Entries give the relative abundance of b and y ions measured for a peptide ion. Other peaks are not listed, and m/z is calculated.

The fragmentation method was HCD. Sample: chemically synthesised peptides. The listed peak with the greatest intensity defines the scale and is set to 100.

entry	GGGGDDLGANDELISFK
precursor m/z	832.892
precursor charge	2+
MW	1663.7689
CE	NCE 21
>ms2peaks
147.113 (13) y1
294.181 (12) y2
344.120 (13) b5
381.213 (63) y3
459.147 (14) b6
494.297 (16) y4
572.231 (40) b7
607.381 (5) y5
629.253 (6) b8
700.290 (10) b9
736.424 (4) y6
747.360 (7) y14 2+
775.870 (6) y15 2+
804.381 (4) y16 2+
851.451 (9) y7
965.494 (27) y8
1036.531 (23) y9
1093.552 (100) y10
1206.636 (23) y11
1284.570 (21) b14
1321.663 (9) y12

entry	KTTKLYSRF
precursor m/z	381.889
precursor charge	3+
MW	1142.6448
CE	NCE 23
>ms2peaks
166.086 (1) y1
230.150 (6) b2
286.645 (4) y4 2+
286.692 (5) b5 2+
322.187 (1) y2
331.198 (4) b3
343.187 (8) y5 2+
368.224 (2) b6 2+
407.235 (10) y6 2+
409.219 (24) y3
457.758 (15) y7 2+
459.293 (10) b4
489.790 (1) b8 2+
508.282 (100) y8 2+
572.283 (47) y4
685.367 (13) y5
813.462 (3) y6

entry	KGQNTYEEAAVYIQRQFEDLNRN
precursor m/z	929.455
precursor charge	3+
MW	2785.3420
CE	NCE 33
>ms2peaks
133.061 (4) y1
186.124 (18) b2
289.162 (5) y2
314.182 (36) b3
403.205 (7) y3
411.193 (29) b7 2+
428.225 (13) b4
475.714 (4) b8 2+
516.289 (100) y4
529.273 (11) b5
546.751 (7) b10 2+
596.286 (7) b11 2+
596.297 (7) y9 2+
631.316 (18) y5
660.326 (6) y10 2+
677.817 (2) b12 2+
692.336 (8) b6
716.868 (6) y11 2+
760.358 (5) y6
798.389 (19) b14 2+
798.400 (19) y12 2+
821.379 (7) b7
847.934 (12) y13 2+
876.439 (10) b15 2+
883.453 (20) y14 2+
907.427 (9) y7
918.971 (37) y15 2+
940.469 (1) b16 2+
950.421 (6) b8
983.492 (31) y16 2+
1021.458 (5) b9
1035.485 (7) y8
1048.014 (45) y17 2+
1078.524 (4) b18 2+
1092.496 (8) b10
1129.545 (48) y18 2+
1136.037 (21) b19 2+
1180.069 (32) y19 2+
1191.564 (6) b11
1191.587 (6) y9
1192.579 (4) b20 2+
1237.091 (23) y20 2+
1249.601 (2) b21 2+
1301.120 (3) y21 2+
1329.631 (24) y22 2+

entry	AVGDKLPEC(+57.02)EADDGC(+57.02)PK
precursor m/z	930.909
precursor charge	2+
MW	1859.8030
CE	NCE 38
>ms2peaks
147.113 (14) y1
171.113 (45) b2
228.134 (18) b3
244.166 (99) y2
343.161 (40) b4
404.196 (17) y3
461.218 (68) y4
471.256 (24) b5
576.245 (45) y5
584.340 (83) b6
639.242 (6) y11 2+
691.272 (24) y6
762.309 (21) y7
891.351 (24) y8
1051.382 (23) y9
1180.425 (6) y10
1277.477 (100) y11
1390.561 (6) y12

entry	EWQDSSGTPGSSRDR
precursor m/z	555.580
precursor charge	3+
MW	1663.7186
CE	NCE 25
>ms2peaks
175.119 (6) y1
316.129 (5) b2
387.696 (13) y7 2+
438.220 (4) y8 2+
466.731 (29) y9 2+
510.247 (36) y10 2+
553.763 (65) y11 2+
611.276 (100) y12 2+
675.306 (69) y13 2+
677.333 (2) y6
768.345 (3) y14 2+

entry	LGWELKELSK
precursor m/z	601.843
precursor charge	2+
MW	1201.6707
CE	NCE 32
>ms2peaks
147.113 (23) y1
171.113 (11) b2
234.145 (28) y2
347.229 (15) y3
357.192 (14) b3
359.229 (1) y6 2+
423.750 (3) y7 2+
428.732 (1) b7 2+
476.271 (19) y4
485.274 (2) b8 2+
486.235 (22) b4
516.790 (62) y8 2+
528.790 (1) b9 2+
545.301 (100) y9 2+
599.319 (7) b5
604.366 (34) y5
717.451 (52) y6
727.414 (3) b6
846.493 (59) y7
856.456 (19) b7
969.540 (10) b8
1032.572 (15) y8
1056.572 (7) b9
1089.594 (23) y9

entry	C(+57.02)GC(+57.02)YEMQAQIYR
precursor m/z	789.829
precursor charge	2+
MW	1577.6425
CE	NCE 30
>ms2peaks
175.119 (20) y1
218.059 (32) b2
338.182 (32) y2
378.090 (100) b3
451.266 (22) y3
541.153 (7) b4
579.325 (29) y4
650.362 (53) y5
670.196 (12) b5
681.302 (1) y10 2+
778.421 (52) y6
801.236 (4) b6
909.461 (93) y7
1000.332 (2) b8
1038.504 (89) y8
1128.391 (1) b9
1201.567 (75) y9
1361.598 (18) y10
1418.619 (9) y11

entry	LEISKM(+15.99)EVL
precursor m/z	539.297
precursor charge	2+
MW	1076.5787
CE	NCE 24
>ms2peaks
132.102 (23) y1
231.170 (8) y2
243.134 (100) b2
356.218 (10) b3
418.233 (23) y7 2+
424.215 (23) b7 2+
443.250 (3) b4
473.749 (38) b8 2+
482.755 (3) y8 2+
635.343 (8) y5
718.380 (3) b6
722.375 (41) y6
835.459 (84) y7
847.423 (37) b7
946.491 (33) b8
964.502 (14) y8

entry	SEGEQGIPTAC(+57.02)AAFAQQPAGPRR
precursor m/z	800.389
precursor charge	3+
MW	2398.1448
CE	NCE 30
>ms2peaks
175.119 (5) y1
217.082 (8) b2
274.103 (11) b3
327.196 (5) y6 2+
391.225 (3) y7 2+
403.146 (8) b4
455.254 (1) y8 2+
490.773 (6) y9 2+
531.205 (3) b5
564.307 (6) y10 2+
588.226 (1) b6
599.826 (7) y11 2+
635.344 (7) y12 2+
653.384 (2) y6
701.310 (3) b7
715.359 (23) y13 2+
750.878 (18) y14 2+
801.402 (9) y15 2+
849.928 (100) y16 2+

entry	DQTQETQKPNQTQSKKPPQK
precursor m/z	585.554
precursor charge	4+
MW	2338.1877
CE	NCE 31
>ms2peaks
147.113 (5) y1
244.093 (11) b2
345.140 (12) b3
460.925 (6) y12 3+
469.277 (17) y4
473.199 (3) b4
503.623 (10) y13 3+
521.306 (3) y9 2+
546.309 (6) y14 3+
579.992 (13) y15 3+
585.336 (3) y10 2+
597.372 (4) y5
623.006 (26) y16 3+
642.357 (4) y11 2+
665.692 (100) y17 3+
690.883 (57) y12 2+
699.375 (16) y18 3+
754.931 (9) y13 2+
812.499 (8) y7
818.960 (5) y14 2+
869.484 (2) y15 2+
934.005 (6) y16 2+
940.557 (3) y8
998.035 (3) y17 2+

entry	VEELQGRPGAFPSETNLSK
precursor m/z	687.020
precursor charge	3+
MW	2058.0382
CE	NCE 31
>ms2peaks
147.113 (35) y1
229.118 (39) b2
234.145 (29) y2
358.161 (25) b3
438.227 (71) y8 2+
511.761 (6) y9 2+
562.320 (9) y5
624.317 (13) y12 2+
641.333 (10) b12 2+
656.325 (7) b6
691.362 (7) y6
702.367 (9) y13 2+
730.878 (100) y14 2+
778.394 (21) y7
794.908 (67) y15 2+
851.450 (61) y16 2+
875.447 (69) y8
915.971 (82) y17 2+
1247.627 (11) y12

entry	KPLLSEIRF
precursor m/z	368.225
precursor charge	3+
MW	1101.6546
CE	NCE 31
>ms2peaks
166.086 (16) y1
226.155 (30) b2
322.187 (30) y2
339.239 (84) b3
435.271 (100) y3
452.323 (46) b4
539.355 (13) b5
564.314 (44) y4
651.346 (36) y5

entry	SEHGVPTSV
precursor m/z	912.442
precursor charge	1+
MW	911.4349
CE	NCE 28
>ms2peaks
354.141 (7) b3
403.219 (15) y4
411.162 (38) b4
510.231 (100) b5
696.367 (11) y7

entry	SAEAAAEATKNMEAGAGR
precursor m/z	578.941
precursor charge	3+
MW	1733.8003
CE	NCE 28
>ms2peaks
159.076 (56) b2
175.119 (3) y1
232.140 (4) y2
288.119 (36) b3
303.178 (2) y3
346.163 (1) y7 2+
359.156 (20) b4
360.199 (24) y4
403.185 (1) y8 2+
430.193 (14) b5
431.236 (41) y5
465.730 (2) b10 2+
467.232 (9) y9 2+
501.230 (5) b6
517.756 (14) y10 2+
522.751 (5) b11 2+
553.275 (37) y11 2+
560.279 (28) y6
588.272 (2) b12 2+
617.796 (44) y12 2+
630.273 (4) b7
653.314 (86) y13 2+
688.833 (94) y14 2+
691.319 (12) y7
701.310 (3) b8
724.352 (100) y15 2+
780.852 (9) b17 2+
788.873 (100) y16 2+
802.358 (3) b9
805.362 (25) y8
824.391 (6) y17 2+
930.453 (3) b10
933.457 (8) y9
1034.505 (7) y10
1044.496 (8) b11
1105.542 (5) y11
1175.536 (1) b12
1234.584 (1) y12